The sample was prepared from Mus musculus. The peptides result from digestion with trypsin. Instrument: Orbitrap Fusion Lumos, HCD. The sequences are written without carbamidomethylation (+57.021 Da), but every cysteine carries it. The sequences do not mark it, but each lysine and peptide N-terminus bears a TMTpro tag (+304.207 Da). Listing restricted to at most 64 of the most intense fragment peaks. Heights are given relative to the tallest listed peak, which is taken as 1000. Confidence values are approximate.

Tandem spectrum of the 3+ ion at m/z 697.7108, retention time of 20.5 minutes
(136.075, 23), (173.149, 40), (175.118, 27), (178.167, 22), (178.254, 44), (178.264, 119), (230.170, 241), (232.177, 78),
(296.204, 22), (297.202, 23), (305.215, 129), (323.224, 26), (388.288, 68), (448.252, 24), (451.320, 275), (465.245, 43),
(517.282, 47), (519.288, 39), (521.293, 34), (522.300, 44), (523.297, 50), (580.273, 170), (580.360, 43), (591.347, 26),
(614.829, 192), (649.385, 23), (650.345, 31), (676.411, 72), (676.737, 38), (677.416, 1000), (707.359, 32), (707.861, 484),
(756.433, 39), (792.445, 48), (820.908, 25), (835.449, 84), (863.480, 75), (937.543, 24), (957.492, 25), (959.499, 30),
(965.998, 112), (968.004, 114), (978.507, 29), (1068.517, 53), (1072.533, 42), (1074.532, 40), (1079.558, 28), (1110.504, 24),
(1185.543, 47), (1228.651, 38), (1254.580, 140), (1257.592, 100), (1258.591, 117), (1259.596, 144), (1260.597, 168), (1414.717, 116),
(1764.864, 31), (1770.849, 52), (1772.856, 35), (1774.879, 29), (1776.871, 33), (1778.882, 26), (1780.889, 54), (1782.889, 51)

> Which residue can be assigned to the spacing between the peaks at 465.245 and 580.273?
Observed difference: 115.028. Matching residue: aspartate (D). Residue mass: 115.027.

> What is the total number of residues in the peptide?
10 residues long.

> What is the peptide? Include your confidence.
CDKTDADPEK
Certainty: very strong

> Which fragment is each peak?
305.215 = intact tag | 451.320 = y1 | 465.245 = b1 | 580.273 = b2 | 580.360 = y2 | 614.829 = b5²⁺ | 649.385 = int(DKT) | 650.345 = b6²⁺ | 677.416 = y3 | 707.861 = b7²⁺ | 756.433 = y8²⁺ | 792.445 = y4 | 820.908 = b9²⁺ | 863.480 = y5 | 978.507 = y6 | 1079.558 = y7 | 1228.651 = b5 | 1414.717 = b7

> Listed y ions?
y1, y2, y3, y4, y5, y6, y7 and y8.

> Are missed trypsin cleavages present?
The sequence shows 1: after K3.

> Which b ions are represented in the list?
b1, b2, b5, b6, b7 and b9.

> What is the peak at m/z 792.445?
Peak m/z 792.445 -> y4: the last 4 residues (DPEK), charge 1+.